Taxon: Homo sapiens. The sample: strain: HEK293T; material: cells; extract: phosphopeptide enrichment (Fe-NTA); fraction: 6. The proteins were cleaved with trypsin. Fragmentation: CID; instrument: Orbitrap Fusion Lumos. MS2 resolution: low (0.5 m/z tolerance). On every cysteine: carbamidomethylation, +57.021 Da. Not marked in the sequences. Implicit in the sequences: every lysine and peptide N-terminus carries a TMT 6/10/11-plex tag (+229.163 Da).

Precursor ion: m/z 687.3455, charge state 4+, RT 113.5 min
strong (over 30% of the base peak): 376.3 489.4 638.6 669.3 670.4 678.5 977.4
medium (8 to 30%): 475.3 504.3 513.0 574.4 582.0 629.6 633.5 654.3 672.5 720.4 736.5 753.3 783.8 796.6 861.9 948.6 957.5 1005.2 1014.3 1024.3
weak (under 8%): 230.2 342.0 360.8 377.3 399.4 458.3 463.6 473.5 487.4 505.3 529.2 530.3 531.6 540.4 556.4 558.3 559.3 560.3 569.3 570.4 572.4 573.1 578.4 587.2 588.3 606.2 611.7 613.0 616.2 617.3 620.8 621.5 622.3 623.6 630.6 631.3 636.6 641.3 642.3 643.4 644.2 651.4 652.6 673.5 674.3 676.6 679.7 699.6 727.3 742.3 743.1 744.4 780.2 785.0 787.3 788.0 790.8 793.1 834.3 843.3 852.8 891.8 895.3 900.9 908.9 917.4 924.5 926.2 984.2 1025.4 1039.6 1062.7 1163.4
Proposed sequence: AAQS[Phospho]LDEMSQTITDLLSEQK, confident
Modified residues: phosphorylation on S4
Theoretical neutral mass: 2745.3549 Da
Error: -0.7 ppm
Matched intensity: 32%
Cleavages seen: 11 of 19
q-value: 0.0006
Stretches of unproven order: A1-D6, Q10-T11, T13-L15
Peak labels: y(1) at 376.3; y(2) at 504.3; y(3) at 633.5; y(4) at 720.4; y(8)²⁺ at 582.0; y(9)²⁺ at 638.6; y(11)²⁺ at 753.3; y(12)²⁺ at 796.6; y(13)²⁺ at 861.9; b(6) at 895.3; b(7) at 1024.3; b(7)²⁺ at 513.0; b(11)²⁺ at 736.5; b(15)²⁺ at 957.5; b(16)²⁺ at 1014.3; b(12)-H2O²⁺ at 783.8; b(15)-H2O²⁺ at 948.6; b(16)-H2O²⁺ at 1005.2; y(1) M+1 at 377.3; y(2) M+1 at 505.3; b(7) M+1 at 1025.4